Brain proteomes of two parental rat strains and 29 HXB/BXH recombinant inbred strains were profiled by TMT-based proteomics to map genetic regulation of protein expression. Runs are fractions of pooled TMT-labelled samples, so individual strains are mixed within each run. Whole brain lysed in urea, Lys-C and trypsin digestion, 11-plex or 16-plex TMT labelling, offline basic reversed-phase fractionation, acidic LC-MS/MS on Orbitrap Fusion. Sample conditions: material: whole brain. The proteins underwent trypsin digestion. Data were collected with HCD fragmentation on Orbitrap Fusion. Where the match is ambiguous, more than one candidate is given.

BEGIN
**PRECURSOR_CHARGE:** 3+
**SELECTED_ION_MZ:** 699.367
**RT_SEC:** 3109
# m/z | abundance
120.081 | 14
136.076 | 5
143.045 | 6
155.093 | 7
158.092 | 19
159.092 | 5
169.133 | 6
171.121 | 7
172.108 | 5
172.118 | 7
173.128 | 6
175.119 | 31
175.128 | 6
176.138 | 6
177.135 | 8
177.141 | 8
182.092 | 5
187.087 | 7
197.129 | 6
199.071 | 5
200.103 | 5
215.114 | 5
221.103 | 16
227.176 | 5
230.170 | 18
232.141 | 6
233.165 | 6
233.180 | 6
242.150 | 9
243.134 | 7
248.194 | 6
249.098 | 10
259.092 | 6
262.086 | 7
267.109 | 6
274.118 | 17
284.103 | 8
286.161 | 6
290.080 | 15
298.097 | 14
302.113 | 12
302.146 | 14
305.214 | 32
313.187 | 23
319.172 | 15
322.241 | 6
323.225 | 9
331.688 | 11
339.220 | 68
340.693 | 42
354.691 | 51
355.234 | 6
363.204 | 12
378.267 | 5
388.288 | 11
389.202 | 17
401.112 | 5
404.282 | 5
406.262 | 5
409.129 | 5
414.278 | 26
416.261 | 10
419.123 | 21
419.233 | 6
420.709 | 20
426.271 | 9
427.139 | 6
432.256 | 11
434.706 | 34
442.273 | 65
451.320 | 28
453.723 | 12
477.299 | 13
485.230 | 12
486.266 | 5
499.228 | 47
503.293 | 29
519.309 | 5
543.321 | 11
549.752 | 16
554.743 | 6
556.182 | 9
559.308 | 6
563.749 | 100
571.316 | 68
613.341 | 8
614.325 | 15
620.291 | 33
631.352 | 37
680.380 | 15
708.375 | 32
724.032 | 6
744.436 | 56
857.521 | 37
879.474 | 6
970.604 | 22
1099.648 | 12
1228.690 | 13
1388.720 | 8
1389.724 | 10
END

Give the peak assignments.
175.119 (y1 +R) | 232.141 (y2 +G) | 319.172 (y3 +S) | 432.256 (y4 +L) | 503.293 (y5 +A) | 631.352 (y6 +Q) | 744.436 (y7 +I) | 857.521 (y8 +L) | 970.604 (y9 +L) | 1099.648 (y10 +E) | 1228.690 (y11 +E) | 1388.720 (y12 +C(cam)) | 442.273 (b1 +(tmtpro)-H) | 571.316 (b2 +E) | 286.161 (b2 2+) | 708.375 (b3 +H) | 354.691 (b3 2+) | 434.706 (b4 2+ +C(cam)) | 499.228 (b5 2+ +E) | 563.749 (b6 2+ +E) | 620.291 (b7 2+ +L) | 158.092 (y1-NH3) | 215.114 (y2-NH3) | 302.146 (y3-NH3) | 486.266 (y5-NH3) | 613.341 (y6-H2O) | 614.325 (y6-NH3) | 554.743 (b6-H2O 2+) | 414.278 (a1) | 543.321 (a2) | 680.380 (a3) | 172.108 (int QA-CO) | 200.103 (int QA) | 227.176 (int LL) | 242.150 (int IQ) | 243.134 (int EL) | 249.098 (int EH-H2O) | 259.092 (int EE) | 262.086 (int C(cam)E-CO) | 267.109 (int EH) | 290.080 (int C(cam)E) | 298.097 (int HC(cam)) | 313.187 (int IQA) | 355.234 (int LIQ) | 401.112 (int C(cam)EE-H2O) | 409.129 (int EHC(cam)-H2O) | 419.123 (int C(cam)EE) | 426.271 (int LIQA) | 427.139 (int EHC(cam)) | 556.182 (int EHC(cam)E) | 305.214 (tag ion) | 1389.724 (y12 iso1)

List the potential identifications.
(tmtpro)-HEHC(cam)EELLIQALSGR, 99%